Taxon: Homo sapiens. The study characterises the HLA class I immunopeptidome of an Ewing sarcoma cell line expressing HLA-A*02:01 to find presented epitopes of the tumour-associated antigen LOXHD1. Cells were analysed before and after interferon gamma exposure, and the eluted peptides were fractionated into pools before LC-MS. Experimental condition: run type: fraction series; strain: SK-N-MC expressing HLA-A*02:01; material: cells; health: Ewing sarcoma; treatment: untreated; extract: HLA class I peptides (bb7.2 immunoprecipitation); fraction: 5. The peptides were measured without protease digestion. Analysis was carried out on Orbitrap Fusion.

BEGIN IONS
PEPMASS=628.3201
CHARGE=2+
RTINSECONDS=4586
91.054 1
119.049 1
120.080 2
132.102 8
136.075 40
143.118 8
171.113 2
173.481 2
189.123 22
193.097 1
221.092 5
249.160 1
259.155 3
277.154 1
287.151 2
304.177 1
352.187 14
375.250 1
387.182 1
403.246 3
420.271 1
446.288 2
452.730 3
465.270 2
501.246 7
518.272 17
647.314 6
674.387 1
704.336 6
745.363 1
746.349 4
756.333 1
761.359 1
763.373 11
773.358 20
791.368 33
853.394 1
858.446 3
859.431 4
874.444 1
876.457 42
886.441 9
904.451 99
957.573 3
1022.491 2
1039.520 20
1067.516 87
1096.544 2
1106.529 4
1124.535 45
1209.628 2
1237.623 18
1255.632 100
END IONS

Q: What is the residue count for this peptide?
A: A total of 11 residues.

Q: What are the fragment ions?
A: F immonium at 120.080, y_1 at 132.102, Y immonium at 136.075, y_2-H2O at 171.113, y_2 at 189.123, YG-CO internal at 193.097, YG internal at 221.092, LY-CO internal at 249.160, LY internal at 277.154, b_2-NH3 at 287.151, b_2 at 304.177, y_3 at 352.187, a_3 at 375.250, b_7-H2O++ at 387.182, b_3 at 403.246, b_8++ at 452.730, y_4 at 465.270, b_4-NH3 at 501.246, b_4 at 518.272, b_5 at 647.314, b_6 at 704.336, a_7 at 763.373, b_7-H2O at 773.358, b_7 at 791.368, y_8 at 853.394, a_8 at 876.457, b_8-H2O at 886.441, b_8 at 904.451, a_9 at 1039.520, b_9 at 1067.516, a_10 at 1096.544, b_10-H2O at 1106.529, b_10 at 1124.535, precursor at 1255.632

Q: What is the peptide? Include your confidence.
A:
#1 RFVDEGSLYGL | confident

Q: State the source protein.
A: U3 small nucleolar RNA-associated protein 18 homolog (UTP18, Q9Y5J1), residues 419 to 429.

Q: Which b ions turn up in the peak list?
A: b2, b3, b4, b5, b6, b7, b8, b9 and b10.

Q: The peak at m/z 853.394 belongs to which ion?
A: m/z 853.394 is y_8: the last 8 residues (DEGSLYGL), charge 1+.